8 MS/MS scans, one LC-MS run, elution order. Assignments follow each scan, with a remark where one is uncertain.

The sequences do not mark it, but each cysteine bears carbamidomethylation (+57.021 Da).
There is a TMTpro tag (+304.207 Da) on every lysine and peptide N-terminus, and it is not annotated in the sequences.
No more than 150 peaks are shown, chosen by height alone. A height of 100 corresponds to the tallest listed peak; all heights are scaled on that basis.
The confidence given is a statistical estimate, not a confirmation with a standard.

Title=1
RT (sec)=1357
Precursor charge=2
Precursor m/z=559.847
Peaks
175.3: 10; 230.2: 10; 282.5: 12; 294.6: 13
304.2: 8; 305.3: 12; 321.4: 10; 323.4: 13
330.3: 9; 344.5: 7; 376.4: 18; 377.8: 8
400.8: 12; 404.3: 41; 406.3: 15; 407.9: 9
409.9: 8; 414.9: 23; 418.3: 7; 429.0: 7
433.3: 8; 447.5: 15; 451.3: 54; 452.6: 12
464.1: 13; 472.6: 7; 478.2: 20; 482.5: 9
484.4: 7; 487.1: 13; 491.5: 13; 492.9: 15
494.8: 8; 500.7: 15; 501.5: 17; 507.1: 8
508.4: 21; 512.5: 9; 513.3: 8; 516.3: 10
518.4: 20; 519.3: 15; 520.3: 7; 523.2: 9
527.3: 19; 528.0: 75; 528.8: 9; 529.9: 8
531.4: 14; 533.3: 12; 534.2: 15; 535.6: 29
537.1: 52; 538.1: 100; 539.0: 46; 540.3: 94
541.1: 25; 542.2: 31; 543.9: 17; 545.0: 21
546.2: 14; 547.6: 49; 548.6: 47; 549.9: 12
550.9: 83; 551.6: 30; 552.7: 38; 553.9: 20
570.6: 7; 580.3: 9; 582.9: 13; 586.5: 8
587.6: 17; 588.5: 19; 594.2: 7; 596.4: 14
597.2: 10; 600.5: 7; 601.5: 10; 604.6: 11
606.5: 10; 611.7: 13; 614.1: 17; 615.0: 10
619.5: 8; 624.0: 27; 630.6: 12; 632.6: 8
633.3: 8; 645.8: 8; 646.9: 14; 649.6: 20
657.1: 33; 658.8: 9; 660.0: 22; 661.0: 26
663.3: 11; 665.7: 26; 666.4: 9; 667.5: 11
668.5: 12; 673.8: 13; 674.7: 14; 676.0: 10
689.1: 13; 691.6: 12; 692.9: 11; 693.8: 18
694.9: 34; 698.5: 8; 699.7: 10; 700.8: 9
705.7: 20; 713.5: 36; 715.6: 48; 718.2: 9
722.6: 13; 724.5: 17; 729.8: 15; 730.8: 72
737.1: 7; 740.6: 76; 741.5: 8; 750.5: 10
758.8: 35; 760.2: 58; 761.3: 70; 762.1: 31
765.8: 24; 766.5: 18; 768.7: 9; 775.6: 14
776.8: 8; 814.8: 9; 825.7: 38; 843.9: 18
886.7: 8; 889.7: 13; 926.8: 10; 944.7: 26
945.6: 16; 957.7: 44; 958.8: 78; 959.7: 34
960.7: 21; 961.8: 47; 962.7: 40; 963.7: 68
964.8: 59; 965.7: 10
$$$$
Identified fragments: 550.9 precursor-H2O^2, 715.6 y7, 404.3 b1, 944.7 b7, 376.4 a1, 945.6 b7 iso1, 491.5 b2, 175.3 y1
Putative peptide: VSGLVPSR
Match confidence: possible
Next best: VEQLAVR (unlikely)
More than one peptide fits the precursor and some of the fragments.
Neutral mass: 1117.679 Da

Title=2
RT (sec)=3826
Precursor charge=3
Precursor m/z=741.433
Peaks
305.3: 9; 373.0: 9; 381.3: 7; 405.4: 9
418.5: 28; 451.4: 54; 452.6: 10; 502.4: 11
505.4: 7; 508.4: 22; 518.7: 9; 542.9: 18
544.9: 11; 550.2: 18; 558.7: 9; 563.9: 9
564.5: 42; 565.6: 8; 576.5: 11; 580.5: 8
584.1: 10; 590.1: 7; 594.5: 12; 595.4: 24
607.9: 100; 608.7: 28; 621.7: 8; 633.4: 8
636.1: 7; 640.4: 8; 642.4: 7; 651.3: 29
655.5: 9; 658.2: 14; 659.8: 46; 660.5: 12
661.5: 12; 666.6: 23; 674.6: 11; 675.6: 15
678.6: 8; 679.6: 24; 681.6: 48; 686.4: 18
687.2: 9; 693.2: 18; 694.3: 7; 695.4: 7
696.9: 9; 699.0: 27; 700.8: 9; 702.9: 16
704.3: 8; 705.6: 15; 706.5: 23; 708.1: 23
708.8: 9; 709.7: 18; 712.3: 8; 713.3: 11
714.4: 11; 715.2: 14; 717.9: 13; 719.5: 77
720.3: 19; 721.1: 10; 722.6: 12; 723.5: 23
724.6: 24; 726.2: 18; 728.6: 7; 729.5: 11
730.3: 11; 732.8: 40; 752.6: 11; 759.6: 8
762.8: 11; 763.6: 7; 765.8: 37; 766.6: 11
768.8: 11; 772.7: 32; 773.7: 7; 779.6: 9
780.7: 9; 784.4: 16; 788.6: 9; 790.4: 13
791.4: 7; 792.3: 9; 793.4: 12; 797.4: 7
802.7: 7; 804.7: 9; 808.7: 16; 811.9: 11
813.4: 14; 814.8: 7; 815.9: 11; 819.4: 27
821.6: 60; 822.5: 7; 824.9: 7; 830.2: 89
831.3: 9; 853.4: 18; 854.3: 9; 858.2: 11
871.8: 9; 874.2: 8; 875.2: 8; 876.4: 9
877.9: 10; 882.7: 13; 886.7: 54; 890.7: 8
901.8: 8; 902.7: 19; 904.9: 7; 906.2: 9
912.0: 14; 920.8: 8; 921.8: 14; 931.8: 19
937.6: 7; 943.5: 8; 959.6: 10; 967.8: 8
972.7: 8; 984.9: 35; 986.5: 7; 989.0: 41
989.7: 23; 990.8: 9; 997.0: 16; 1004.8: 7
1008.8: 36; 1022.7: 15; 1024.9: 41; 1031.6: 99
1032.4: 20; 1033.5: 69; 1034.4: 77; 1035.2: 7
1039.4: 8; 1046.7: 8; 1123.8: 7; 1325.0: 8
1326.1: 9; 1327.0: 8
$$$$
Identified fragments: 607.9 b5^2, 830.2 b9^2, 886.7 b10^2, 451.4 y1, 564.5 y2, 1008.8 y6, 772.7 b8^2, 679.6 y3, 708.1 b7^2, 709.7 a1, 808.7 y4, 921.8 y5, 565.6 y2 iso1, 1123.8 y7
Putative peptide: KSFQDSLEDIK
Match confidence: probable
Mods: only the fixed ones | Molecular formula: C81[13C]21H167N17[15N]6O30 | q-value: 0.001 | Protein: Shugoshin 1 (SGO1, Q5FBB7) | Neutral mass: 2221.277 Da | Order not shown by the fragments: K1-Q4

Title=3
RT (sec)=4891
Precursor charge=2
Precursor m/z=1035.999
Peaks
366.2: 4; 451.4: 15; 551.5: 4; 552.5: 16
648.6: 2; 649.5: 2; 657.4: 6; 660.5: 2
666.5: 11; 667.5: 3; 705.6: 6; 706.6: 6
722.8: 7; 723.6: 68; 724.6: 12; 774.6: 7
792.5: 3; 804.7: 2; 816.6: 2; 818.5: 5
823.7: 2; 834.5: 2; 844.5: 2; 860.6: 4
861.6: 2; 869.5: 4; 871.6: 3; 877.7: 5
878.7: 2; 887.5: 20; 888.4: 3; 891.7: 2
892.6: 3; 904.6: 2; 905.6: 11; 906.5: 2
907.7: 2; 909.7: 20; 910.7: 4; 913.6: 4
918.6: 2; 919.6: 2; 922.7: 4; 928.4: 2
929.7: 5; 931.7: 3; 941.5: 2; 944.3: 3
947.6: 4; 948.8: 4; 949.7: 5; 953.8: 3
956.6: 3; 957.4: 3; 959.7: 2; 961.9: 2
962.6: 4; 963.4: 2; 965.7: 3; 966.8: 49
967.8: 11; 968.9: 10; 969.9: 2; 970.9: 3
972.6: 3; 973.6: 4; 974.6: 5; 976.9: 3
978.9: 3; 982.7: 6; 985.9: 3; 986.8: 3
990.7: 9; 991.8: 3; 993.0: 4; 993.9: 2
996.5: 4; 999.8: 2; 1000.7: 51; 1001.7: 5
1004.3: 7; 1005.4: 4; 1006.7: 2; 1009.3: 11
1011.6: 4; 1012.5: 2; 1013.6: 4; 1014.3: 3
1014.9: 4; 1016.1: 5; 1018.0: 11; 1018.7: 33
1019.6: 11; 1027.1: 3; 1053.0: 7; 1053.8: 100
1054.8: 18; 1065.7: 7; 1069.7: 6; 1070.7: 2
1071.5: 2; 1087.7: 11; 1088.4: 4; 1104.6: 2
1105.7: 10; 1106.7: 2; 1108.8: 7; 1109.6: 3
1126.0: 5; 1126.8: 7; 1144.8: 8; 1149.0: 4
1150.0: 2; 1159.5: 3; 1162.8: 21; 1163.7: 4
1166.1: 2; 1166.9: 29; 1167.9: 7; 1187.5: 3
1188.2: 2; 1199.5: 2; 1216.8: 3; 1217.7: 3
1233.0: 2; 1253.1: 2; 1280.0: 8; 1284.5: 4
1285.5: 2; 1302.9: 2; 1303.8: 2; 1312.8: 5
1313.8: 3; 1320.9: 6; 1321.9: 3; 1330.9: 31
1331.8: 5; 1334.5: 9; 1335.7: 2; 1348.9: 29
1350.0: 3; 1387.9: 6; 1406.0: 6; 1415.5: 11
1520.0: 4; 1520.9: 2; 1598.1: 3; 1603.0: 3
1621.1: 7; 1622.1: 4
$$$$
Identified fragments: no assignments
Putative peptide: unidentified
Neutral mass: 2069.983 Da

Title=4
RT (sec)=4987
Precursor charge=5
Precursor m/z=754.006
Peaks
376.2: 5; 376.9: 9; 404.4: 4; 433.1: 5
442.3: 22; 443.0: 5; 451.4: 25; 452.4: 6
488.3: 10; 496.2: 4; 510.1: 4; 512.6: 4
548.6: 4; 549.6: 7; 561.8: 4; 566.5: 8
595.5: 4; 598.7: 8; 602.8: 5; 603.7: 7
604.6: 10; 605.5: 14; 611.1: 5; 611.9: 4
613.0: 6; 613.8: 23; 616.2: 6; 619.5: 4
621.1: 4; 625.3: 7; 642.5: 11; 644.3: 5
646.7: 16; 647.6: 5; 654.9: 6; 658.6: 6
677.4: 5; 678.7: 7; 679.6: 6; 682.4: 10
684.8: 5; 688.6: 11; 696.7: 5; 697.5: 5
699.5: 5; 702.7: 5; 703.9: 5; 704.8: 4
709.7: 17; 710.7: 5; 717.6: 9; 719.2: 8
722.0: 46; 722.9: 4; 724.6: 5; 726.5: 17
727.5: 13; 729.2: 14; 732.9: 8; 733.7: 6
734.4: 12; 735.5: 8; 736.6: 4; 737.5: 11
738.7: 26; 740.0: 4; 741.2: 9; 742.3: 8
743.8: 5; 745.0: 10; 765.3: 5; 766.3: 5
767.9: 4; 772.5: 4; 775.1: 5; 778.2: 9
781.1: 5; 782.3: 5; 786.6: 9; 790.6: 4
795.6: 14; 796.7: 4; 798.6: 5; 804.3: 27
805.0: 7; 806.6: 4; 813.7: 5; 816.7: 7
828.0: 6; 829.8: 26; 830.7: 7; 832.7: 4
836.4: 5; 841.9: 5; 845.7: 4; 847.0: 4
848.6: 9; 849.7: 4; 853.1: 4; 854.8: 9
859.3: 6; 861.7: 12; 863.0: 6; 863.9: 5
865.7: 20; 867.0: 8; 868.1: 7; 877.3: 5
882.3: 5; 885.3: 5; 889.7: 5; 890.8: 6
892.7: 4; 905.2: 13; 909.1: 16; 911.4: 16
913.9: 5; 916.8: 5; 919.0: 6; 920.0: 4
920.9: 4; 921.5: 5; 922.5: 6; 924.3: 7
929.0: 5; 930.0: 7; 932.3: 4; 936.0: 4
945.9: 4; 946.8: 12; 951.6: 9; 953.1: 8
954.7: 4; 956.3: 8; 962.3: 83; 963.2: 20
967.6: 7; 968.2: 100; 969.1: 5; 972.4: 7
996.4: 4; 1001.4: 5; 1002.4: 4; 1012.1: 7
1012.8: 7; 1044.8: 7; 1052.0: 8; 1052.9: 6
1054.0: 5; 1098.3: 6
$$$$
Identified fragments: 968.2 y21^3, 451.4 y1, 865.7 b5 or y2-H2O, 605.5 b3, 861.7 b13-H2O^2, 734.4 b4-H2O, 452.4 y1 iso1
Putative peptide: DGQM(ox)LPGEDEPLHALVTANTMENVKK
Match confidence: likely
Next best: DGQMLPGEDEPLHALVTANTM(ox)ENVKK (unlikely)
Localization is not certain.
Protein: Splicing factor 1 (SF1, Q15637) | Neutral mass: 3764.994 Da

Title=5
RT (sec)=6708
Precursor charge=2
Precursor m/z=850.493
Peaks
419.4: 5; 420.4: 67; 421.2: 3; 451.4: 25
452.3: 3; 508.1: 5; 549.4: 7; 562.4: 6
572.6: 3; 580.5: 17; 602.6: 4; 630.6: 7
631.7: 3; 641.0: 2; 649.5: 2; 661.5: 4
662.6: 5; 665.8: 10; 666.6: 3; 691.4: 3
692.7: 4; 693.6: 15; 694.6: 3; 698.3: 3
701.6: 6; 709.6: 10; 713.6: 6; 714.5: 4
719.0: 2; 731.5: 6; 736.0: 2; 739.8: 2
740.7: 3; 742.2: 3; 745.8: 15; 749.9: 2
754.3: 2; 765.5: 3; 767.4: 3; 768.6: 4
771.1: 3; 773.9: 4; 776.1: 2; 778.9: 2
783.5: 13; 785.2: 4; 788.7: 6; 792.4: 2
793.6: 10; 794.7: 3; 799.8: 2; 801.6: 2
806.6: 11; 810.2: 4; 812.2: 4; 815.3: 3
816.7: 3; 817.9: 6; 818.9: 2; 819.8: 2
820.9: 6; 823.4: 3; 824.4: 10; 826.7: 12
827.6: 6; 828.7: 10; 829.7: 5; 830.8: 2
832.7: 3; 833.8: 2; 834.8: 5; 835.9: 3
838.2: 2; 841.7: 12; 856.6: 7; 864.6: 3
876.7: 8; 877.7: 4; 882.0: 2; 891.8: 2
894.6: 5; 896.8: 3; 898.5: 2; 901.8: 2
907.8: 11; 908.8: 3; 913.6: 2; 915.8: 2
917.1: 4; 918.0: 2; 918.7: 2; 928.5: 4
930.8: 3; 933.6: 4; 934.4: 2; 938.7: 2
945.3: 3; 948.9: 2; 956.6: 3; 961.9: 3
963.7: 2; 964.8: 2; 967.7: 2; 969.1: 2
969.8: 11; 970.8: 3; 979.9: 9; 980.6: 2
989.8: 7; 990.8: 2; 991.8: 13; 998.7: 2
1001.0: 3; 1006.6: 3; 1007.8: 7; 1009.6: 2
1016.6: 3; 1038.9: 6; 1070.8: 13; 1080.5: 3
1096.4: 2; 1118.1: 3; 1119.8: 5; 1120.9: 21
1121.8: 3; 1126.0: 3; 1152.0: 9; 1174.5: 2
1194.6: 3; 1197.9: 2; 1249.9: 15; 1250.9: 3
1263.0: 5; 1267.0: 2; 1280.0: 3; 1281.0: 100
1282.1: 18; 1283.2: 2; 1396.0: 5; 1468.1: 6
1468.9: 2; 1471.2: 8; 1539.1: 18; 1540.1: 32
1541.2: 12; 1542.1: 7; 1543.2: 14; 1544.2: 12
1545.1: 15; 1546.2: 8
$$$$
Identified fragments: 1281.0 y8, 420.4 b1, 451.4 y1, 1120.9 b7, 1282.1 y8 iso1, 580.5 y2, 1249.9 b8, 693.6 y3, 841.7 precursor-H2O^2, 806.6 y4, 907.8 y5, 793.6 b4, 1152.0 y7, 876.7 b5-H2O, 1007.8 b6, 549.4 b2, 989.8 b6-H2O, 1038.9 y6, 788.7 y4-H2O, 894.6 b5, 662.6 b3, 877.7 b5-H2O iso1, 908.8 y5 iso1, 794.7 b4 iso1, 452.3 y1 iso1, 1250.9 b8 iso1, 1121.8 b7 iso1, 694.6 y3 iso1, 421.2 b1 iso1, 990.8 b6-H2O iso1
Putative peptide: DELMTILEK
Match confidence: probable
Mods: only the fixed ones | Molecular formula: C63[13C]14H132N12[15N]4O23S | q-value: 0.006 | Protein: Origin recognition complex subunit 3 (ORC3, Q9UBD5) | Neutral mass: 1698.971 Da | Order not shown by the fragments: none

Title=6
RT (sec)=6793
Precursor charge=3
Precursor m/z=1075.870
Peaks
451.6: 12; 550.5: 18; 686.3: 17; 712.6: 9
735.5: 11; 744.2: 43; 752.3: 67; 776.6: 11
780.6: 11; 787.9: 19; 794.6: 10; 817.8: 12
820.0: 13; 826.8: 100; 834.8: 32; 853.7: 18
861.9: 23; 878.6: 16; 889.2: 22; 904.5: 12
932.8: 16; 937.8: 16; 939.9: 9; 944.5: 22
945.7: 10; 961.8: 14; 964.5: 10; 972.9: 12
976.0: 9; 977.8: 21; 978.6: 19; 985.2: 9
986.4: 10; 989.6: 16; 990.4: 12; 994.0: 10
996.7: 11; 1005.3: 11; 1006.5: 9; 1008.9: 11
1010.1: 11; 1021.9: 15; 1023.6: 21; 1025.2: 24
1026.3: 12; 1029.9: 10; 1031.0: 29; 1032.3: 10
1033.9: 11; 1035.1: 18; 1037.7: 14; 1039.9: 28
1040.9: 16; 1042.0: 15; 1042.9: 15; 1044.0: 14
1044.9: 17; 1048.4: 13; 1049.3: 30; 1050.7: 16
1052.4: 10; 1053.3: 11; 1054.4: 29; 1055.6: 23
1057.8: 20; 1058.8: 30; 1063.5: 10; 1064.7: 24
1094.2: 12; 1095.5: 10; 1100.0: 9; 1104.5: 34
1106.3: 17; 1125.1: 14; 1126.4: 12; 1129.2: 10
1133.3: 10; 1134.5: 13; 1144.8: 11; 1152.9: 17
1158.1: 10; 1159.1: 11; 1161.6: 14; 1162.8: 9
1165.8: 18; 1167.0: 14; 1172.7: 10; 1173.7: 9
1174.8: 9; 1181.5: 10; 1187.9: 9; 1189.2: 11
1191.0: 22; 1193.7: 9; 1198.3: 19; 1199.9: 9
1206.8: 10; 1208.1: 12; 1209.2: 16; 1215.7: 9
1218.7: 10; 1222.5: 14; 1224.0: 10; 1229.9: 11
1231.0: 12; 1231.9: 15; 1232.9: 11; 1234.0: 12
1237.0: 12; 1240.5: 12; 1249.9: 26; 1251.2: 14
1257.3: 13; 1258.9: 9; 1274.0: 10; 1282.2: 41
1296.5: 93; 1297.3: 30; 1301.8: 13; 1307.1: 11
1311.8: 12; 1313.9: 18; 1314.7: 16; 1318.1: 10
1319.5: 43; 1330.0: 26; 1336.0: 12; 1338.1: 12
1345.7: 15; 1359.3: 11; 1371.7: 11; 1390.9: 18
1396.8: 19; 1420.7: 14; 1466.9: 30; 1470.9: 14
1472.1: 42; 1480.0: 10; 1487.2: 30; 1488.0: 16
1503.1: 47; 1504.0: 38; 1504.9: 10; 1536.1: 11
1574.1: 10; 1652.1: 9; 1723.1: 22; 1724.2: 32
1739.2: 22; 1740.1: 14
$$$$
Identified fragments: no assignments
Putative peptide: unidentified
Neutral mass: 3224.588 Da

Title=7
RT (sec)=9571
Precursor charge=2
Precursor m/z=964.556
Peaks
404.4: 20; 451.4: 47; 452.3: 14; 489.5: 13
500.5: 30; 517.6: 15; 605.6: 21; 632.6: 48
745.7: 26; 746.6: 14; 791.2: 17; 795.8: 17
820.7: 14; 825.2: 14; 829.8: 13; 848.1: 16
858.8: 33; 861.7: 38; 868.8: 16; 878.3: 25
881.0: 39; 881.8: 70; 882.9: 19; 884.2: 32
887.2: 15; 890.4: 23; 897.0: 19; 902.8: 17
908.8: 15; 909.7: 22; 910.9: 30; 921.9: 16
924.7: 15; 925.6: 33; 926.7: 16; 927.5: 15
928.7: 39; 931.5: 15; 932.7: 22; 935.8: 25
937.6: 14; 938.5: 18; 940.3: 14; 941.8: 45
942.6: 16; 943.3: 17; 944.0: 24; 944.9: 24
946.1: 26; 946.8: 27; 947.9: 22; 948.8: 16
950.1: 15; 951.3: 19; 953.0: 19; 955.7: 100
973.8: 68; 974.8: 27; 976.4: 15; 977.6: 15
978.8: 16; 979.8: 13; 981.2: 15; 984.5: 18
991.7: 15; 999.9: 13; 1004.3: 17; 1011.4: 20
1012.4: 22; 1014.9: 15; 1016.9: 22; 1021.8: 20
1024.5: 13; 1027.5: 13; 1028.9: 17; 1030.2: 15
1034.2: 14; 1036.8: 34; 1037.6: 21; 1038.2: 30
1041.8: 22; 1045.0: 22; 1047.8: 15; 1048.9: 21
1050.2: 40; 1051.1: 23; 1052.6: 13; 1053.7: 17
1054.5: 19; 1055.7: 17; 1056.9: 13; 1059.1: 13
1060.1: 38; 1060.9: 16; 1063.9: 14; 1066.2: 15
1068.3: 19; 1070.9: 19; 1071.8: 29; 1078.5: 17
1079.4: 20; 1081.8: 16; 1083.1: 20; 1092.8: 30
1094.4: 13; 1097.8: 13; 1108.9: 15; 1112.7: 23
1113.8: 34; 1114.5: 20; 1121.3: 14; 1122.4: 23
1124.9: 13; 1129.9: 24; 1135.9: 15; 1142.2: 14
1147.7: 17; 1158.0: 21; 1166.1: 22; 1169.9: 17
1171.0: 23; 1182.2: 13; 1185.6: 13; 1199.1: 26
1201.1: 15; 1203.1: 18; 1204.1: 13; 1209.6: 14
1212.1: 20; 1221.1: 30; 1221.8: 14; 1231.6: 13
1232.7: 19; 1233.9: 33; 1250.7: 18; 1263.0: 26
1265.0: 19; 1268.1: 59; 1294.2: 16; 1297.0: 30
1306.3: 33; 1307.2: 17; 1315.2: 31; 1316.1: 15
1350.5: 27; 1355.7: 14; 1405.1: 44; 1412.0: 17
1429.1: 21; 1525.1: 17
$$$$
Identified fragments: no assignments
Putative peptide: not identified
Neutral mass: 1927.097 Da

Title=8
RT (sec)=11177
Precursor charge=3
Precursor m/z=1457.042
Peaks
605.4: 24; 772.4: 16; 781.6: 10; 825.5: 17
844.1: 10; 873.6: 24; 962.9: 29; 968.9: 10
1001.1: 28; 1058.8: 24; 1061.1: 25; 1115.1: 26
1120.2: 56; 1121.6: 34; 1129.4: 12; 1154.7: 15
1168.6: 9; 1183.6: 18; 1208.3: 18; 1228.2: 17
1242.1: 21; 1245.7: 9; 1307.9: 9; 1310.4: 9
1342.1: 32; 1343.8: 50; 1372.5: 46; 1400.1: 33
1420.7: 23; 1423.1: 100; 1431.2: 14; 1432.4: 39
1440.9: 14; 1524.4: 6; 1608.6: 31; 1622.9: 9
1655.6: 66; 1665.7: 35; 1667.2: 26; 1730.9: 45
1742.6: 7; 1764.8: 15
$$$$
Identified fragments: no assignments
Putative peptide: none found
Neutral mass: 4368.104 Da

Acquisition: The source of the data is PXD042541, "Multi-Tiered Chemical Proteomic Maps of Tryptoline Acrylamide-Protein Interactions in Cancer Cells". The biological material was derived from Homo sapiens. Digestion protease: trypsin. For these spectra the fragmentation method was CID. Fragments were measured at unit resolution, so match them within 0.5 m/z.